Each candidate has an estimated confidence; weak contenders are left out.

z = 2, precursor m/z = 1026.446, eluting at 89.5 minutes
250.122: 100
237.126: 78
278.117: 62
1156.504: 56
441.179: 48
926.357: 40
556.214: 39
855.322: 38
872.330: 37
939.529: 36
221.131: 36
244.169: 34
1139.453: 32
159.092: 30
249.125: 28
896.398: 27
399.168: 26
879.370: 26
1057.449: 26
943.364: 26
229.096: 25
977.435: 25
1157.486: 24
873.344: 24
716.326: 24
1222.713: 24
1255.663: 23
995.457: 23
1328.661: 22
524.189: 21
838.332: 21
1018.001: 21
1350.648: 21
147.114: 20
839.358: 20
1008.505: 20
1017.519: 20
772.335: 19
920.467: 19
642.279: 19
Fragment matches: 237.126 y2, 839.358 y7, 896.398 y8, 995.457 y9, 278.117 b2, 441.179 b3, 556.214 b4, 872.330 b7, 943.364 b8, 879.370 y8-NH3, 977.435 y9-H2O, 926.357 b8-NH3, 1139.453 b10-NH3, 250.122 a2, 221.131 int TF-CO, 229.096 int NN, 249.125 int TF, 159.092 imm W
Putative IDs:
1. NYYDMNAANVGWNNSTFA 99%
PTMs: none | Elemental formula: C90H122N24O30S | Share of listed intensity explained: 56% | Bonds covered: 9 of 17 | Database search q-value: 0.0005 | Organism: Homo sapiens | Observed mass: 2050.877 Da | Order not shown by the fragments: N1-Y2, M5-A7, W12-T16, F17-A18

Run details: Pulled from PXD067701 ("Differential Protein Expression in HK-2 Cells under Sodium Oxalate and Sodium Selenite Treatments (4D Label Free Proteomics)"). This one is from Homo sapiens. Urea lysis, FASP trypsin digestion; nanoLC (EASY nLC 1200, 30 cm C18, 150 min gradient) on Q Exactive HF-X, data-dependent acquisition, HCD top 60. Sample conditions: strain: HK-2; material: cells. The protease here was trypsin. Fragmented using HCD.